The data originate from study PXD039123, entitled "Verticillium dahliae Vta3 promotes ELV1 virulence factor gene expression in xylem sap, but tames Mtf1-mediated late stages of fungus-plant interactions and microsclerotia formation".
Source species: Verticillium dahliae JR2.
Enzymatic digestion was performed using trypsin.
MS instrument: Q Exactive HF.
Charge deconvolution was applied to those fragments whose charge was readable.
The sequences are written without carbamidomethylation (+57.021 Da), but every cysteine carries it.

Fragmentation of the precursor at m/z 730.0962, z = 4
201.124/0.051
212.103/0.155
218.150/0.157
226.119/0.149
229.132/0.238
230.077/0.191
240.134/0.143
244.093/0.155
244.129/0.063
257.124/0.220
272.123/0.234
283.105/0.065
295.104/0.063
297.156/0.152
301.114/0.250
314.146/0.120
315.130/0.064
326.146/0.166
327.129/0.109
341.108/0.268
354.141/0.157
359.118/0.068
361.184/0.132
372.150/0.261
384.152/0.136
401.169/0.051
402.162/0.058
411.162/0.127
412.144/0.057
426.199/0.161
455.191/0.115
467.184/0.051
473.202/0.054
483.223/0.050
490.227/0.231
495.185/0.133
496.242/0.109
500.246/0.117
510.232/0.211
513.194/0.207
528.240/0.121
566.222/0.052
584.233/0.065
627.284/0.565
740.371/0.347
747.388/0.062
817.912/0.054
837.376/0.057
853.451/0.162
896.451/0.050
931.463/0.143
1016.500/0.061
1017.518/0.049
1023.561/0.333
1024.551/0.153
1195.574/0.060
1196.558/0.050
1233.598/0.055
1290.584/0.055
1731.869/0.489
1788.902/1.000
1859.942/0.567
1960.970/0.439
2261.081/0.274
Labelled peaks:
y3 +ADR 361.184
y4 +E 490.227
y5 +H 627.284
y5(2+) 314.146
y6 +L 740.371
y7 +L 853.451
y9 +GI 1023.561
y15(2+) 817.912
y16 +P 1731.869
y17 +G 1788.902
y18 +A 1859.942
y19 +T 1960.970
y20(2+) +A 1016.500
y23 +GGD 2261.081
y24(2+) +E 1195.574
b4 257.124
b5 +D 372.150
b7 +GV 528.240
y4-17 473.202
b5-18 354.141
b6-18 411.162
b7-18 510.232
a4 229.132
a7 500.246
AGP internal 226.119
GGD internal 230.077
ADG internal 244.093
ATA internal 244.129
DGV internal 272.123
GGDA internal 301.114
GAAD internal 315.130
EGGD internal 359.118
DGVE internal 401.169
Candidate: GGAADGVEGGDATAGPPGRGEDGILLHEADR [99%]
Chemical formula: C119H189N39O47; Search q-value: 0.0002; Measured neutral mass: 2916.356 Da